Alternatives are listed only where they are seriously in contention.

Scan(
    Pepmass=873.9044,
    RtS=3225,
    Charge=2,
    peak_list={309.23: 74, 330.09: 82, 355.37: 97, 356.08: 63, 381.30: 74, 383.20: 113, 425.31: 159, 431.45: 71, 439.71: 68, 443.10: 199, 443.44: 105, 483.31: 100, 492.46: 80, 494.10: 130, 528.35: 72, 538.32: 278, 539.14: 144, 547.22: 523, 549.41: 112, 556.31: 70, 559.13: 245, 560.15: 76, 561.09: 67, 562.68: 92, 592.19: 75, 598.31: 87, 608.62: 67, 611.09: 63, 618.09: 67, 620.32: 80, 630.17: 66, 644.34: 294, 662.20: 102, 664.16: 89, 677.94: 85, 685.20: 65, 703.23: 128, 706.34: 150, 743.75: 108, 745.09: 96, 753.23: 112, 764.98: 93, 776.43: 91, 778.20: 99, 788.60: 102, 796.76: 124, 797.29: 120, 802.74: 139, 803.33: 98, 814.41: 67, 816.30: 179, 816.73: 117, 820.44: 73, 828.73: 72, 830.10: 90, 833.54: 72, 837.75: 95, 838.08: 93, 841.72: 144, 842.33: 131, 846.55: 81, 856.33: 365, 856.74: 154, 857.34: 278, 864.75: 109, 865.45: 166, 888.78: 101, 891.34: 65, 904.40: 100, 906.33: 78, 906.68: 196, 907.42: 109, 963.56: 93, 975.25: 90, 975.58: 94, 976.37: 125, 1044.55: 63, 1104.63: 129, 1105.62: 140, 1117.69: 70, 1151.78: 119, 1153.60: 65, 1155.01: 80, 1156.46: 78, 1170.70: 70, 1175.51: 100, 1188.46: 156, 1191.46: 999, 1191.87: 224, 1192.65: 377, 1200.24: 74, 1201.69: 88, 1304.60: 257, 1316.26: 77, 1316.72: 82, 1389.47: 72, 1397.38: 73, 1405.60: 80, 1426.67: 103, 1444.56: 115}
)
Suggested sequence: EIVTISEDDDAQQQR [near certain, 99%]
Theoretical neutral mass: 1745.8068 Da
Matched intensity: 26%
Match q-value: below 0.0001
Protein match: UDENN domain-containing protein (AB1Y20_017353, A0AB34JNW6)
Species: Prymnesium parvum
Residues the ladder does not order: E1-V3, S6-E7, Q14-R15
Peak identities:
y10 1191.46
b5-H2O 538.32
y11 1304.60
y4 559.13
b4 443.10
b4-H2O 425.31
b11 1188.46
y7-H2O 842.33
b13 1444.56
precursor-H2O(2+) 864.75
b13-H2O 1426.67
y8 975.58
b12 1316.72
y12 1405.60
y4 13C 560.15
a5 528.35
b5 556.31
b10 1117.69
y5 630.17

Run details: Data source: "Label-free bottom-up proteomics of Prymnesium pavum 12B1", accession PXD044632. The sample originates from Prymnesium parvum. The peptides result from digestion with trypsin. MS instrument: Orbitrap Fusion | fragmentation: CID. Fragment m/z values are accurate only to about 0.5.